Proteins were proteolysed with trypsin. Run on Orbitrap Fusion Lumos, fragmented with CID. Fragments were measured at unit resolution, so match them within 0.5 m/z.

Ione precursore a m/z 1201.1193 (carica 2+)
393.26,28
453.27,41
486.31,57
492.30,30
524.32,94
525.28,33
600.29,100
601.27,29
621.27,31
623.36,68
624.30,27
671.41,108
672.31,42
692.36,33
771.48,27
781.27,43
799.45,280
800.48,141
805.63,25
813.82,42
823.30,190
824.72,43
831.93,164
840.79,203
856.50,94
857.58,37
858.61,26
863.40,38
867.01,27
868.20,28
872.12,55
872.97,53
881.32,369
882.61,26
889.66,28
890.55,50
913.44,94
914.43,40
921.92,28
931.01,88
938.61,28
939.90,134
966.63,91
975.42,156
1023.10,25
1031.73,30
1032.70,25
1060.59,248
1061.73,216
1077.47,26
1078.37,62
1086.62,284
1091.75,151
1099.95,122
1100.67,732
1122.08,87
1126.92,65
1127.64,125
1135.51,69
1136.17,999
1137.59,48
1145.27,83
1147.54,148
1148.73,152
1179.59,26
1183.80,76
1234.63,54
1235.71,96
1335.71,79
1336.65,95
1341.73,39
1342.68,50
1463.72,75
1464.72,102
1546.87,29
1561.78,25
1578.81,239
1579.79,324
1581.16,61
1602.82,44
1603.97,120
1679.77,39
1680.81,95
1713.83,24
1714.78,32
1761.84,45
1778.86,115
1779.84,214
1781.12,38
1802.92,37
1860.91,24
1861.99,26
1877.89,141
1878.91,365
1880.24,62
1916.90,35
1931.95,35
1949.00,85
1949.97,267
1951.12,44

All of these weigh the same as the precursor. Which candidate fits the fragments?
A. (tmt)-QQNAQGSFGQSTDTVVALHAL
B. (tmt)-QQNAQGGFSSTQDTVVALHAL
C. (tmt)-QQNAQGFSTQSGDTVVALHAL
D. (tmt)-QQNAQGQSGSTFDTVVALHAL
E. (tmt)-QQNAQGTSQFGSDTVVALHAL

B, that is, (tmt)-QQNAQGGFSSTQDTVVALHAL.

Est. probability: 0.99
Explained peaks: y4 = 453.27, b2 = 486.31, y5 = 524.32, y5 M+1 = 525.28, b3 = 600.29, b3 M+1 = 601.27, y6 = 623.36, y6 M+1 = 624.30, b4 = 671.41, b4 M+1 = 672.31, a5 = 771.48, b5 = 799.45, b5 M+1 = 800.48, b6 = 856.50, b6 M+1 = 857.58, b7 = 913.44, b7 M+1 = 914.43, y9 = 938.61, b8 = 1060.59, b9 = 1147.54, b10 = 1234.63, b11 = 1335.71, y13 = 1341.73, b12 = 1463.72, b13-NH3 = 1561.78, b13 = 1578.81, y16 = 1602.82, b14 = 1679.77, y17-NH3 = 1713.83, y17-NH3 M+1 = 1714.78, b15-NH3 = 1761.84, b15 = 1778.86, b16-NH3 = 1860.91, b16-NH3 M+1 = 1861.99, b16 = 1877.89, b17-NH3 = 1931.95, b17 = 1949.00